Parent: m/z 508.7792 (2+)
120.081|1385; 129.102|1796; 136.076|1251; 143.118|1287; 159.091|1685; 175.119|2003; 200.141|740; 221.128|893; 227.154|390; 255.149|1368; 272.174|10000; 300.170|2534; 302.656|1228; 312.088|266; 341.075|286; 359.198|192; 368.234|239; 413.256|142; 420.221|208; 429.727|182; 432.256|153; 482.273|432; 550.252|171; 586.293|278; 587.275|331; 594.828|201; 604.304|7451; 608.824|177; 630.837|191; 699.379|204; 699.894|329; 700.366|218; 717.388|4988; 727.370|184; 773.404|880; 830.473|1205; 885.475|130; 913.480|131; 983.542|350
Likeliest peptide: WILPSSSAR
Conf.: 99%
Calculated monoisotopic mass: 1015.5451 Da; Precursor mass error: -1.2 ppm; Explained intensity: 71%; Bond coverage: 5 of 8; From protein: Huntingtin (HTT, P42858); Location: 2682-2690; Protein's organism: Homo sapiens; Neutral mass: 1015.544 Da; Order not fixed by the main ion series: P4-S5, S6-A8
Interpreted peaks: a2 = 272.174, y6 = 604.304, y7 = 717.388, b2 = 300.170, y1 = 175.119, immonium W = 159.091, y6^2+ = 302.656, y8 = 830.473, y6-17 = 587.275, y6-18 = 586.293, y7-17 = 700.366, y4 = 420.221, y7-18 = 699.379, y7^2+ = 359.198, b3 = 413.256

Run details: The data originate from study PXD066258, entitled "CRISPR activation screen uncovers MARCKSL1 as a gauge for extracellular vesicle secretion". The sample material stems from Homo sapiens. The peptides result from digestion with trypsin. Frag. method: HCD.